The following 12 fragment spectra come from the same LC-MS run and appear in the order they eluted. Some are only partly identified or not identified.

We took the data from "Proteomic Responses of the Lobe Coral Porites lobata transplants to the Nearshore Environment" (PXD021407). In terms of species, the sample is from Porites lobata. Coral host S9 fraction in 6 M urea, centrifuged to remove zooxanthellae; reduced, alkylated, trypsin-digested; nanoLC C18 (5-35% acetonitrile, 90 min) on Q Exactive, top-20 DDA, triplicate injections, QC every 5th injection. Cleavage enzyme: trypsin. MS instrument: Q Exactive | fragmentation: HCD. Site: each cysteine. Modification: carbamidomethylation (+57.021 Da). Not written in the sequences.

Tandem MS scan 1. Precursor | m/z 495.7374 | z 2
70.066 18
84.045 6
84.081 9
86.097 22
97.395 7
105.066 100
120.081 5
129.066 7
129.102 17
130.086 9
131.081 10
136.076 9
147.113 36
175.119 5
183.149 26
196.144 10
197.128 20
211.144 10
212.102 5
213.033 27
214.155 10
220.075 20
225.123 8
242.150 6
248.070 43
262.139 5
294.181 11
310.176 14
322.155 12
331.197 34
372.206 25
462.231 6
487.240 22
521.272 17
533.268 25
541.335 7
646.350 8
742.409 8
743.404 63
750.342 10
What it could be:
  SCSNPIPSK with an M+1 precursor (40%)
  SCSN[Deamidated]PIPSK (30%)
Fragment matches (top candidate): 248.07 = b(2) | 147.11 = y(1) | 331.20 = y(3) | 86.10 = immonium L/I | 220.08 = a(2) | 70.07 = immonium P | 129.10 = y(1)-H2O | 84.08 = immonium K-NH3 | 130.09 = y(1)-NH3 | 742.41 = y(7) | 541.34 = y(5)

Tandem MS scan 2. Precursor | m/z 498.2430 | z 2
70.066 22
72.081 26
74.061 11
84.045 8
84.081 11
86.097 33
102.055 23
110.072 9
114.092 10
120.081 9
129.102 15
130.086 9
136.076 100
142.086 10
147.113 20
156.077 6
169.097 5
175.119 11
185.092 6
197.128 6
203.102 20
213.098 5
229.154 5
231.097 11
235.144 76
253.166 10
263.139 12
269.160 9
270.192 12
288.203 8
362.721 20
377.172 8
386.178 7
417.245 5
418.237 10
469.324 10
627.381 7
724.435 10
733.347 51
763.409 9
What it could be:
  YVSNDELR (95%)
Mods: none | Molecular formula: C42H66N12O16 | Cleavages seen: 4 of 7 | Protein match: Elongation factor-1 gamma (PLOB_00026268, A0ABN8RSY3) | Peptide ends: one end was not made by the enzyme
Fragment matches: 136.08 = immonium Y | 235.14 = a(2) | 733.35 = y(6) | 86.10 = immonium L/I | 72.08 = immonium V | 102.06 = immonium E | 270.19 = y(2)-H2O | 263.14 = b(2) | 175.12 = y(1) | 288.20 = y(2) | 84.05 = immonium E-H2O | 417.25 = y(3)

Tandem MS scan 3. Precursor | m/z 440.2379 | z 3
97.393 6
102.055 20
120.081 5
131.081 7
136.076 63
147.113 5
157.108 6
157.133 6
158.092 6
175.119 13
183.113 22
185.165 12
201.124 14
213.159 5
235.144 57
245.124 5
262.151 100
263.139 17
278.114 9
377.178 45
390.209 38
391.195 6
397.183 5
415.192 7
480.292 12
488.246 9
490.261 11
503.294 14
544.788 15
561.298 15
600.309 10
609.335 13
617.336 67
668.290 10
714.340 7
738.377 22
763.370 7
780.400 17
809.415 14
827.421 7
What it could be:
  EVIREEAIDSR with an M+2 precursor (90%)
Mods: none | Molecular formula: C54H93N17O21 | Cleavages seen: 7 of 10 | Protein match: Thypedin (PLOB_00027377, A0ABN8NT82)
Fragment matches: 262.15 = y(2) | 377.18 = y(3) | 738.38 = b(6)-H2O | 102.06 = a(1) | 561.30 = y(5) | 544.79 = y(9)++ | 201.12 = a(2) | 809.42 = b(7)-H2O | 175.12 = y(1) | 609.34 = b(5)-H2O | 185.17 = internal-VI-CO | 480.29 = b(4)-H2O | 490.26 = y(4) | 488.25 = y(8)++ | 415.19 = internal-REE | 827.42 = b(7) | 158.09 = y(1)-NH3 | 157.11 = y(1)-H2O | 397.18 = internal-REE-H2O | 245.12 = y(2)-NH3 | 213.16 = internal-VI

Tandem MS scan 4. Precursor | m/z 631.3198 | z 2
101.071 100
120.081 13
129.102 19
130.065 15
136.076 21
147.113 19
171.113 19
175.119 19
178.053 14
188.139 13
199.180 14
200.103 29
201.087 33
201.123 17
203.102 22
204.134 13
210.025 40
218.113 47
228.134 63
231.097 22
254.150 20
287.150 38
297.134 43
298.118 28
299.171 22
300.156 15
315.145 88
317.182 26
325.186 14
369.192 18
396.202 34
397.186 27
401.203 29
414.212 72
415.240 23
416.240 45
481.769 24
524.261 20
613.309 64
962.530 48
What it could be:
  TEEEVQVEIGK with an M+1 precursor (25%)
Fragment matches: 101.07 = immonium Q | 203.10 = a(2) | 231.10 = b(2) | 129.10 = y(1)-H2O | 147.11 = y(1) | 204.13 = y(2)

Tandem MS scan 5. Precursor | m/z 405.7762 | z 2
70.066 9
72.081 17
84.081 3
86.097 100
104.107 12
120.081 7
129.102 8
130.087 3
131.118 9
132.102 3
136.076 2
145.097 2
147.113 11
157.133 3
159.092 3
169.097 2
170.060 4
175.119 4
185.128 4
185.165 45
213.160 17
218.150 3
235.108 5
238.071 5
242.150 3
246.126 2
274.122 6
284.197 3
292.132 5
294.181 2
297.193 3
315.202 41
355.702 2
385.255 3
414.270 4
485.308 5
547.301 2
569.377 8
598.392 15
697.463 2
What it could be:
  IVLAVPAK (99%)
Mods: none | Molecular formula: C39H71N9O9 | Cleavages seen: 7 of 7 | Protein match: Uncharacterized protein (PLOB_00004333, A0ABN8QF91) | Peptide ends: one end was not made by the enzyme
Fragment matches: 86.10 = immonium L/I | 185.17 = a(2) | 315.20 = y(3) | 213.16 = b(2) | 72.08 = immonium V | 598.39 = y(6) | 147.11 = y(1) | 70.07 = immonium P | 129.10 = y(1)-H2O | 485.31 = y(5) | 414.27 = y(4) | 185.13 = internal-LA | 130.09 = y(1)-NH3 | 297.19 = y(3)-H2O | 218.15 = y(2) | 84.08 = immonium K-NH3 | 157.13 = internal-LA-CO | 284.20 = internal-VLA | 169.10 = internal-PA | 697.46 = y(7)

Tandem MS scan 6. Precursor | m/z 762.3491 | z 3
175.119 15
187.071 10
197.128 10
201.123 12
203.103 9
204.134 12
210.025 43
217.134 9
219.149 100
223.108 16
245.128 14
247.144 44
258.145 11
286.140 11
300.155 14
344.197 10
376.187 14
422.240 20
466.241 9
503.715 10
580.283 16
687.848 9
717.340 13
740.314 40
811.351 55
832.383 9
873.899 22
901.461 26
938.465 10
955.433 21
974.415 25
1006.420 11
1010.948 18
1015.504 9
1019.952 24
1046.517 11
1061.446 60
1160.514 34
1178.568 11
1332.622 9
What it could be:
  TTTAGNNYNSVVSYACNSGFR with an M+2 precursor (90%)
Mods: only the fixed ones | Molecular formula: C95H143N29O35S | Cleavages seen: 9 of 20 | Protein match: Sushi, von Willebrand factor type A, EGF and pentraxin domain-containing protein 1-like (PLOB_00021381, A0ABN8NLK2)
Fragment matches: 1061.45 = y(9) | 811.35 = y(7) | 740.31 = y(6) | 1160.51 = y(10) | 974.42 = y(8) | 580.28 = y(5) | 175.12 = y(1) | 1006.42 = b(10)-H2O | 286.14 = b(3)-H2O | 203.10 = b(2) | 466.24 = y(4)

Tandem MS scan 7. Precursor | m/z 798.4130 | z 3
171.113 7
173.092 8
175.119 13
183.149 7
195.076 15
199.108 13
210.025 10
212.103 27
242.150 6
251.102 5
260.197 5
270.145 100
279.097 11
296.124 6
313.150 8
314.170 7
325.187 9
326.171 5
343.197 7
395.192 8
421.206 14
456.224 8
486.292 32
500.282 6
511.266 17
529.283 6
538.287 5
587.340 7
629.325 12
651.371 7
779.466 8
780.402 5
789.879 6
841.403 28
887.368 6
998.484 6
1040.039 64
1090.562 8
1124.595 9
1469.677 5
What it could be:
  NPTPTAQTLREELVPDELPDR with an M+2 precursor (90%)
Mods: none | Molecular formula: C102H167N29O37 | Cleavages seen: 6 of 20 | Protein match: Thypedin (PLOB_00027377, A0ABN8NT82)
Fragment matches: 270.15 = internal-PTA | 1040.04 = y(18)++ | 841.40 = y(7) | 212.10 = b(2) | 195.08 = b(2)-NH3 | 421.21 = y(7)++ | 175.12 = y(1) | 629.33 = y(5) | 325.19 = internal-QTL-H2O | 313.15 = b(3) | 1090.56 = y(19)++ | 343.20 = internal-QTL | 296.12 = b(3)-NH3 | 500.28 = y(4) | 326.17 = internal-LPD

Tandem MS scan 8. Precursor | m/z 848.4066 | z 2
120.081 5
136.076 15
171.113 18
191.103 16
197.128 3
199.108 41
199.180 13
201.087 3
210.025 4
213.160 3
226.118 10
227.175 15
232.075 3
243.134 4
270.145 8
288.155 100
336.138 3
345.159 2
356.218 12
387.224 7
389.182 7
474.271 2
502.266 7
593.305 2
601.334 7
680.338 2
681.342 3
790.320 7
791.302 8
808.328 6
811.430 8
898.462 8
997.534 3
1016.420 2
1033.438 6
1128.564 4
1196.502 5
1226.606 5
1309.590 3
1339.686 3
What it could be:
  MGFAGNTEPQYIVPTA (90%)
Mods: none | Molecular formula: C76H114N18O24S | Cleavages seen: 7 of 15 | Protein match: Actin-related protein 3 (PLOB_00027204, A0ABN8NSC4) | Peptide ends: one end was not made by the enzyme
Fragment matches: 288.16 = y(3) | 199.11 = internal-PT | 171.11 = internal-PT-CO | 191.10 = y(2) | 136.08 = immonium Y | 226.12 = internal-PQ | 270.15 = y(3)-H2O | 791.30 = b(8)-NH3 | 389.18 = internal-PQY | 387.22 = y(4) | 601.33 = internal-PQYIV | 502.27 = internal-PQYI | 790.32 = b(8)-H2O | 1033.44 = b(10) | 808.33 = b(8) | 1196.50 = b(11) | 120.08 = immonium F | 336.14 = b(3) | 213.16 = internal-IV | 1309.59 = b(12) | 197.13 = internal-VP | 1016.42 = b(10)-NH3

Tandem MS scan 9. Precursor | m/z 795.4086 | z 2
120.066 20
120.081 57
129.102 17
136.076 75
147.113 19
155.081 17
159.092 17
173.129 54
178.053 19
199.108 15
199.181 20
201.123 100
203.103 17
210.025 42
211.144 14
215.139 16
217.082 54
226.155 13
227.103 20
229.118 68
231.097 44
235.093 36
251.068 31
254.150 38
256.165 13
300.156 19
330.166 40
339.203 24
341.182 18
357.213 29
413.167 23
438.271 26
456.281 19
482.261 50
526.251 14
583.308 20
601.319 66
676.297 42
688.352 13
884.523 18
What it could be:
  TVVGVMSVESPGVLDT (90%)
Mods: none | Molecular formula: C68H116N16O25S | Cleavages seen: 7 of 15 | Protein match: Muconolactone isomerase domain-containing protein (PLOB_00020395, A0ABN8NJT7) | Peptide ends: one end was not made by the enzyme
Fragment matches: 201.12 = b(2) | 601.32 = y(6) | 217.08 = y(2)-H2O | 173.13 = a(2) | 482.26 = internal-PGVLD | 330.17 = y(3)-H2O | 254.15 = internal-PGV | 235.09 = y(2) | 357.21 = b(4) | 438.27 = b(5)-H2O | 339.20 = b(4)-H2O | 583.31 = y(6)-H2O | 120.07 = y(1) | 456.28 = b(5) | 341.18 = internal-SPGV | 688.35 = y(7) | 256.17 = internal-VVG

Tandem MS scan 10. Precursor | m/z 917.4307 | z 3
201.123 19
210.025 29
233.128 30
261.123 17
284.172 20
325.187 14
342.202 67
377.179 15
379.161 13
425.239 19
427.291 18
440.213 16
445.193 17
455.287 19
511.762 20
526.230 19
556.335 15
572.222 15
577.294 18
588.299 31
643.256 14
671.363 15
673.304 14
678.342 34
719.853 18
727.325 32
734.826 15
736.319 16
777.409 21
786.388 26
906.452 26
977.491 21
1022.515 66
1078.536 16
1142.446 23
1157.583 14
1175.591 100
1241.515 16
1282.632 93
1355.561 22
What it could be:
  SFSLDGEPVQDATDLPTAEVTSLSDR (90%)
Mods: none | Molecular formula: C116H184N30O47 | Cleavages seen: 9 of 25
Fragment matches: 1175.59 = y(11) | 678.34 = y(6) | 588.30 = y(11)++ | 906.45 = y(8) | 977.49 = y(9) | 777.41 = y(7) | 577.29 = y(5) | 736.32 = b(7) | 1078.54 = y(10) | 440.21 = internal-PVQD | 377.18 = y(3) | 1157.58 = y(11)-H2O | 325.19 = internal-PVQ

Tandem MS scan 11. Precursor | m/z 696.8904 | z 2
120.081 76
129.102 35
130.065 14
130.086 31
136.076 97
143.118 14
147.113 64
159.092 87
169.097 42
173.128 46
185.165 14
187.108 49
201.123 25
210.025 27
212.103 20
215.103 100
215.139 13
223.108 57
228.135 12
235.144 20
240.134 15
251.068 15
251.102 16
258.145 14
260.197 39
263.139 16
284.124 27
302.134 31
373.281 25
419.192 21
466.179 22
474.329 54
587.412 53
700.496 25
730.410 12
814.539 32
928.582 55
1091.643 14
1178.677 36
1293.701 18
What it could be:
  VDSYNNILTLLK (99%)
Mods: none | Molecular formula: C63H105N15O20 | Cleavages seen: 11 of 11 | Protein match: Vacuolar protein sorting-associated protein 35 (PLOB_00018284, A0ABN8RF32) | Peptide ends: one end was not made by the enzyme
Fragment matches: 215.10 = b(2) | 136.08 = immonium Y | 147.11 = y(1) | 223.11 = internal-SY-CO | 928.58 = y(8) | 474.33 = y(4) | 587.41 = y(5) | 187.11 = a(2) | 260.20 = y(2) | 1178.68 = y(10) | 129.10 = y(1)-H2O | 814.54 = y(7) | 302.13 = b(3) | 130.09 = y(1)-NH3 | 284.12 = b(3)-H2O | 373.28 = y(3) | 700.50 = y(6) | 1293.70 = y(11) | 251.10 = internal-SY | 1091.64 = y(9) | 215.14 = internal-LT | 228.14 = internal-NI

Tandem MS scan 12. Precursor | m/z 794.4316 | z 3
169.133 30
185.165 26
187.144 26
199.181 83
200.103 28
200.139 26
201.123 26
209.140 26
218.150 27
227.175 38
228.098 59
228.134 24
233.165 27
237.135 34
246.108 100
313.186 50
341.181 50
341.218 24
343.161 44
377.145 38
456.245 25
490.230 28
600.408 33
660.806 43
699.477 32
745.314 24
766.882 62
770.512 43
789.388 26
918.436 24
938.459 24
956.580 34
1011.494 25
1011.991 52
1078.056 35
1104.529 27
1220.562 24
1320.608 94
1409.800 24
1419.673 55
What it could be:
  ILTVEDHYPEGGLGEAVIAVVAK with an M+1 precursor (90%)
Mods: none | Molecular formula: C108H174N26O34 | Cleavages seen: 7 of 22
Fragment matches: 199.18 = a(2) | 770.51 = y(8) | 227.18 = b(2) | 956.58 = y(10) | 600.41 = y(6) | 699.48 = y(7) | 218.15 = y(2) | 201.12 = y(2)-NH3 | 200.14 = y(2)-H2O | 228.13 = internal-GGL | 341.22 = internal-AVVA | 1409.80 = y(15)